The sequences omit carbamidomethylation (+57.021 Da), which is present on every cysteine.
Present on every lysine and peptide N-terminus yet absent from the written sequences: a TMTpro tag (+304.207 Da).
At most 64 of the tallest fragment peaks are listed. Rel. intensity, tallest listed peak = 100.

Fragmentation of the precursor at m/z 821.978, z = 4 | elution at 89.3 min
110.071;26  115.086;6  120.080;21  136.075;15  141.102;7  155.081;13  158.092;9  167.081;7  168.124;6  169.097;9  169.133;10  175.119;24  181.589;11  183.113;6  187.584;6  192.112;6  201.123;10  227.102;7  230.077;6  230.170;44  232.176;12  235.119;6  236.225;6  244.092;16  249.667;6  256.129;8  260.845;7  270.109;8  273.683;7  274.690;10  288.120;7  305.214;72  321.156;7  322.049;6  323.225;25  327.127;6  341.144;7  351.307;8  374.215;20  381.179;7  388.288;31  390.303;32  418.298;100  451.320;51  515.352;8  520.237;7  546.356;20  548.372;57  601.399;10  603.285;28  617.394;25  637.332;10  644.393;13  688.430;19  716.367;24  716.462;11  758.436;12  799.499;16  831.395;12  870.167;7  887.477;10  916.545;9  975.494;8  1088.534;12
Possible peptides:
1) IPENEVPTPAKPVTDLTSAPAPK (high)
Formula: C130[13C]21H249N29[15N]6O44 | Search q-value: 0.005 | Organism: Mus musculus
Ions assigned:
110.071;26[unassigned]  115.086;6[unassigned]  120.080;21[unassigned]  136.075;15[unassigned]  141.102;7[unassigned]  155.081;13[unassigned]  158.092;9[unassigned]  167.081;7[unassigned]  168.124;6[unassigned]  169.097;9[unassigned]  169.133;10[unassigned]  175.119;24[unassigned]  181.589;11[unassigned]  183.113;6[unassigned]  187.584;6[unassigned]  192.112;6[unassigned]  201.123;10[unassigned]  227.102;7[unassigned]  230.077;6[unassigned]  230.170;44[unassigned]  232.176;12[unassigned]  235.119;6[unassigned]  236.225;6[unassigned]  244.092;16[unassigned]  249.667;6[unassigned]  256.129;8[int(SAP)]  260.845;7[unassigned]  270.109;8[unassigned]  273.683;7[unassigned]  274.690;10[y2 2+]  288.120;7[unassigned]  305.214;72[whole tag]  321.156;7[unassigned]  322.049;6[unassigned]  323.225;25[unassigned]  327.127;6[unassigned]  341.144;7[int(PEN)]  351.307;8[unassigned]  374.215;20[unassigned]  381.179;7[unassigned]  388.288;31[unassigned]  390.303;32[a1]  418.298;100[b1]  451.320;51[y1]  515.352;8[b2]  520.237;7[unassigned]  546.356;20[unassigned]  548.372;57[y2]  601.399;10[y3-H2O]  603.285;28[unassigned]  617.394;25[unassigned]  637.332;10[unassigned]  644.393;13[b3]  688.430;19[unassigned]  716.367;24[unassigned]  716.462;11[y4]  758.436;12[b4]  799.499;16[int(PTPAK)]  831.395;12[unassigned]  870.167;7[unassigned]  887.477;10[b5]  916.545;9[unassigned]  975.494;8[unassigned]  1088.534;12[unassigned]

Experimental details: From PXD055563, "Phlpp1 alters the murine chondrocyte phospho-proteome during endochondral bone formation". The sample under study is from Mus musculus. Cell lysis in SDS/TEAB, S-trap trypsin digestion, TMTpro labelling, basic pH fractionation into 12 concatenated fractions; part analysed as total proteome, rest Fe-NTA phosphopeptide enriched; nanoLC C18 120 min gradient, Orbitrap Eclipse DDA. Sample conditions: material: chondrocytes; extract: total protein (unenriched); fraction: 06. Protease used: trypsin.